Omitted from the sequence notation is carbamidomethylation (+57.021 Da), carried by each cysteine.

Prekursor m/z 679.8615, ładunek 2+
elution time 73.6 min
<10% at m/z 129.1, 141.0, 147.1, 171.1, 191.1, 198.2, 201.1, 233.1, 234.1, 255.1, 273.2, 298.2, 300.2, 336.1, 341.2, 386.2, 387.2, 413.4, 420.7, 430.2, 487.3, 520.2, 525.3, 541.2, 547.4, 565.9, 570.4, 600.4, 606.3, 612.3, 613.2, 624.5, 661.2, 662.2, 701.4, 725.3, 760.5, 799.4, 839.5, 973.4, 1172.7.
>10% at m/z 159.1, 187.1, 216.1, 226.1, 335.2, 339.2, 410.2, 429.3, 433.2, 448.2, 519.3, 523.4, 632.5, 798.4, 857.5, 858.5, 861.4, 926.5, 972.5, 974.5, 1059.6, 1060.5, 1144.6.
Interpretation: GEISDPQLALTSK
ID confidence: 0.99
Molecular formula: C58H99N15O22
Monoisotopic mass: 1357.7089 Da
Mass error: -0.3 ppm
Share of listed intensity explained: 55%
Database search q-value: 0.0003
Source protein: Outer envelope pore protein 37, chloroplastic (LOC101254189, A0A3Q7FY64)
Measured neutral mass: 1357.708 Da
Order taken from the database: G1-E2
Explained peaks:
129.1 y1-H2O
147.1 y1
159.1 a2
187.1 b2
216.1 y2-H2O
234.1 y2
300.2 b3
335.2 y3
387.2 b4
429.3 y8^2+
448.2 y4
519.3 y5
520.2 y5 isotope
632.5 y6
760.5 y7
839.5 y8-H2O
857.5 y8
858.5 y8 isotope
972.5 y9
973.4 y9 isotope
1059.6 y10
1060.5 y10 isotope
1172.7 y11

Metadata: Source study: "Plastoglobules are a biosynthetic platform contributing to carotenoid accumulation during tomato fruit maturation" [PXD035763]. Species of origin: Solanum lycopersicum. Experimental condition: strain: Micro-Tom; material: fruit plastoglobules. The peptides come from proteins digested with trypsin. The peptides were measured on Orbitrap Exploris 480. The fragment scans are low resolution (about ±0.5 m/z).